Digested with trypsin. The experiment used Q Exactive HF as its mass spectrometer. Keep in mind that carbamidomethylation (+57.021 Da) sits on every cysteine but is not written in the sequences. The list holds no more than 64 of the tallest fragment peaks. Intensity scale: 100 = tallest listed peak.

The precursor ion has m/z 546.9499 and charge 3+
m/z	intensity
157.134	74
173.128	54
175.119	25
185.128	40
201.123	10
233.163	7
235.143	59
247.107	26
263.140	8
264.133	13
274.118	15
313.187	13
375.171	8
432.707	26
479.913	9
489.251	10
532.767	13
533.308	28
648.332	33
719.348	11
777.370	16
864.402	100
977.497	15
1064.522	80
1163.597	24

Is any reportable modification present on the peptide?
Nope.

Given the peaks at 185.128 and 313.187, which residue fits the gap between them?
The gap comes to 128.059. The residue that fits is glutamine (Q), residue mass 128.059.

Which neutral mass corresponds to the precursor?
The neutral mass is 1637.828 Da, from (m/z − 1.00728) × 3.

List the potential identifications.
ALQYVSLSEDTKER
Chance of being right: 99%
Other candidates: none

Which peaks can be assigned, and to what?
157.134 -> a2+; 173.128 -> internal-SL-CO; 175.119 -> y1+; 185.128 -> b2+; 201.123 -> internal-SL; 235.143 -> internal-YV-CO; 263.140 -> internal-YV; 313.187 -> b3+; 432.707 -> y7++; 489.251 -> y8++; 532.767 -> y9++; 533.308 -> y4+; 648.332 -> y5+; 719.348 -> y12-NH3++; 777.370 -> y6+; 864.402 -> y7+; 977.497 -> y8+; 1064.522 -> y9+; 1163.597 -> y10+

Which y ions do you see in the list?
y1, y4, y5, y6, y7, y8, y9 and y10.

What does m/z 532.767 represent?
m/z 532.767 is labelled y9++, which refers to the last 9 residues (SLSEDTKER), charge 2+.